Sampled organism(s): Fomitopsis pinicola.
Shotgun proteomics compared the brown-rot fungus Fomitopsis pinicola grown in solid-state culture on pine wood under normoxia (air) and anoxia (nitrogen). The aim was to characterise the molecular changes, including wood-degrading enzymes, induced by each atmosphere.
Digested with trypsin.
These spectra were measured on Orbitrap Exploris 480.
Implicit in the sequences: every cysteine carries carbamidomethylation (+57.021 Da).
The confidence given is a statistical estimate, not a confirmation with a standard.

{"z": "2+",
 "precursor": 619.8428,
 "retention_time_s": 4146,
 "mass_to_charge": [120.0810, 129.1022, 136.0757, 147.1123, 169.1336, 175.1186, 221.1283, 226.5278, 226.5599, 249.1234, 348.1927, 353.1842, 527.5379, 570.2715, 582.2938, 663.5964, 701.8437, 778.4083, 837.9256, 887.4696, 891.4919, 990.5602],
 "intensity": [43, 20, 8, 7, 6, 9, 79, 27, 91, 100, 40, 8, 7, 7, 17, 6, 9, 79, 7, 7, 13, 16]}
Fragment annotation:
* 147.1123 = y1
* 778.4083 = y7
* 891.4919 = y8
* 990.5602 = y9
* 249.1234 = b2
* 348.1927 = b3
* 129.1022 = y1-18
* 221.1283 = a2
* 120.0810 = imm(F)
First choice: TFVIPVSNFSK - 0.99
Modified residues: none; Calculated mass: 1237.6707 Da; Mass error: +0.3 ppm; Bond coverage: 4 of 10; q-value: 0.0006; Observed mass: 1237.671 Da